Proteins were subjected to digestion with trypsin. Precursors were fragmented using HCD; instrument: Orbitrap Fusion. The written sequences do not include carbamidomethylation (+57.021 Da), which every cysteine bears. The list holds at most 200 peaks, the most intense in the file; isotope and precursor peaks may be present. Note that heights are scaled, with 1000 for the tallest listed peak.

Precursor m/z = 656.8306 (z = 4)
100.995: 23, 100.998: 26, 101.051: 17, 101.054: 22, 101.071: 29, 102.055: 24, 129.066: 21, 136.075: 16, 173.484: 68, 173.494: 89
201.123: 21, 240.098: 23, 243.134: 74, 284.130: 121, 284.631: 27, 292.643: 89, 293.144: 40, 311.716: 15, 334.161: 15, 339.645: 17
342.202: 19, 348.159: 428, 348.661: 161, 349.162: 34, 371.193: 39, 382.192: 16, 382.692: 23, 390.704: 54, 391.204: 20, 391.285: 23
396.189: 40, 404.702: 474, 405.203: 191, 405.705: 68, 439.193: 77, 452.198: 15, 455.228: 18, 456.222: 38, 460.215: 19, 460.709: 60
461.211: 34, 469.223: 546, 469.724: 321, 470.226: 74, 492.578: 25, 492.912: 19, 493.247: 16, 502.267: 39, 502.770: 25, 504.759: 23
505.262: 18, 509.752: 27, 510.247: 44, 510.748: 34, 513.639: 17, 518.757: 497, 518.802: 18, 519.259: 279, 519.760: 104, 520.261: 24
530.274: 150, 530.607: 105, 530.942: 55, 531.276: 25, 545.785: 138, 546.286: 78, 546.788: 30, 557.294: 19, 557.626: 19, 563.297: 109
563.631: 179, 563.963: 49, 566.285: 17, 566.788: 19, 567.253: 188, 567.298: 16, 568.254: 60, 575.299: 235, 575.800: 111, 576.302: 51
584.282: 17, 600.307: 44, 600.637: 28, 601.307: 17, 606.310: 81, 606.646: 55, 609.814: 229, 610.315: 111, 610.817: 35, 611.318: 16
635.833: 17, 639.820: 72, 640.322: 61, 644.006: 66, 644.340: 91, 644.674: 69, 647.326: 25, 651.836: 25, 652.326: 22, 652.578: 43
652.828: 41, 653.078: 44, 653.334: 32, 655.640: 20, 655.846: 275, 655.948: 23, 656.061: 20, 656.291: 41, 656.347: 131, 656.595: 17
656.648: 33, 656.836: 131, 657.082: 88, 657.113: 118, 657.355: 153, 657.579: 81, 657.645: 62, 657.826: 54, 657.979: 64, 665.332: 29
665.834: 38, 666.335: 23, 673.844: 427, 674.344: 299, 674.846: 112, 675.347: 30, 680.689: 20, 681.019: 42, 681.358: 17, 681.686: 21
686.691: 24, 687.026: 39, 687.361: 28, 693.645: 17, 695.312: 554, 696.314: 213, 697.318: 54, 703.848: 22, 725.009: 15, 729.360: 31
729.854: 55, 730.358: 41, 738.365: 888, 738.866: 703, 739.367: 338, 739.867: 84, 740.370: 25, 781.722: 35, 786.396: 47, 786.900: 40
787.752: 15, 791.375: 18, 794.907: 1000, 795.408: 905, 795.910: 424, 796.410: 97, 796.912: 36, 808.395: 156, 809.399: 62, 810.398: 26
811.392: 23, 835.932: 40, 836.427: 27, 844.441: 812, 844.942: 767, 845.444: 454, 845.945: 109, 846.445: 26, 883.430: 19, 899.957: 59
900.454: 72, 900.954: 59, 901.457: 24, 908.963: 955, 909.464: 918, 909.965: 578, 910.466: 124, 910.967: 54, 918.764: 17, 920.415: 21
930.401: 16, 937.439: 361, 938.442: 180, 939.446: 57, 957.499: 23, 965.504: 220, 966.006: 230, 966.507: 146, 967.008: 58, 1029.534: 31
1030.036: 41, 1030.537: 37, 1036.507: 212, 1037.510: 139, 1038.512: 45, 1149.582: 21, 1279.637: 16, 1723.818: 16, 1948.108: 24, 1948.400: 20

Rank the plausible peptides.
* HETAQQLEVLEQQSTSLGQDARR - confident, 99%

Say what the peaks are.
502.267 y9(2+)
545.785 y10(2+)
609.814 y11(2+)
673.844 y12(2+)
738.365 y13(2+)
492.578 y13(3+)
794.907 y14(2+)
530.274 y14(3+)
844.441 y15(2+)
563.297 y15(3+)
908.963 y16(2+)
606.310 y16(3+)
965.504 y17(2+)
644.006 y17(3+)
1029.534 y18(2+)
686.691 y18(3+)
439.193 b4
567.253 b5
284.130 b5(2+)
695.312 b6
348.159 b6(2+)
808.395 b7
404.702 b7(2+)
937.439 b8
469.223 b8(2+)
1036.507 b9
518.757 b9(2+)
1149.582 b10
575.299 b10(2+)
639.820 b11(2+)
703.848 b12(2+)
665.332 y12-NH3(2+)
729.360 y13-H2O(2+)
729.854 y13-NH3(2+)
786.396 y14-NH3(2+)
835.932 y15-NH3(2+)
899.957 y16-H2O(2+)
900.454 y16-NH3(2+)
339.645 b6-NH3(2+)
791.375 b7-NH3
396.189 b7-NH3(2+)
920.415 b8-NH3
460.215 b8-H2O(2+)
460.709 b8-NH3(2+)
509.752 b9-H2O(2+)
510.247 b9-NH3(2+)
566.788 b10-NH3(2+)
652.326 precursor-H2O(4+)
652.578 precursor-NH3(4+)
656.836 precursor(4+)
201.123 int(SL)
243.134 int(LE)
342.202 int(LEV)
371.193 int(QLE)
101.071 Imm-Q
102.055 Imm-E
284.631 b5(2+)+i
348.661 b6(2+)+i
349.162 b6(2+)+2i
405.203 b7(2+)+i
405.705 b7(2+)+2i
461.211 b8-NH3(2+)+i
469.724 b8(2+)+i
470.226 b8(2+)+2i
492.912 y13(3+)+i
493.247 y13(3+)+2i
502.770 y9(2+)+i
510.748 b9-NH3(2+)+i
519.259 b9(2+)+i
519.760 b9(2+)+2i
520.261 b9(2+)+3i
530.607 y14(3+)+i
530.942 y14(3+)+2i
531.276 y14(3+)+3i
546.286 y10(2+)+i
546.788 y10(2+)+2i
563.631 y15(3+)+i
563.963 y15(3+)+2i
568.254 b5+i
575.800 b10(2+)+i
576.302 b10(2+)+2i
606.646 y16(3+)+i
610.315 y11(2+)+i
610.817 y11(2+)+2i
611.318 y11(2+)+3i
640.322 b11(2+)+i
644.340 y17(3+)+i
644.674 y17(3+)+2i
652.828 precursor-NH3(4+)+i
653.078 precursor-NH3(4+)+2i
653.334 precursor-NH3(4+)+3i
657.082 precursor(4+)+i
665.834 y12-NH3(2+)+i
666.335 y12-NH3(2+)+2i
674.344 y12(2+)+i
674.846 y12(2+)+2i
675.347 y12(2+)+3i
687.026 y18(3+)+i
687.361 y18(3+)+2i
696.314 b6+i
697.318 b6+2i
730.358 y13-NH3(2+)+i
738.866 y13(2+)+i
739.367 y13(2+)+2i
739.867 y13(2+)+3i
786.900 y14-NH3(2+)+i
795.408 y14(2+)+i
795.910 y14(2+)+2i
796.410 y14(2+)+3i
809.399 b7+i
810.398 b7+2i
836.427 y15-NH3(2+)+i
844.942 y15(2+)+i
845.444 y15(2+)+2i
845.945 y15(2+)+3i
900.954 y16-NH3(2+)+i
901.457 y16-NH3(2+)+2i
909.464 y16(2+)+i
909.965 y16(2+)+2i
910.466 y16(2+)+3i
938.442 b8+i
939.446 b8+2i
966.006 y17(2+)+i
966.507 y17(2+)+2i
967.008 y17(2+)+3i
1030.036 y18(2+)+i
1030.537 y18(2+)+2i
1037.510 b9+i
1038.512 b9+2i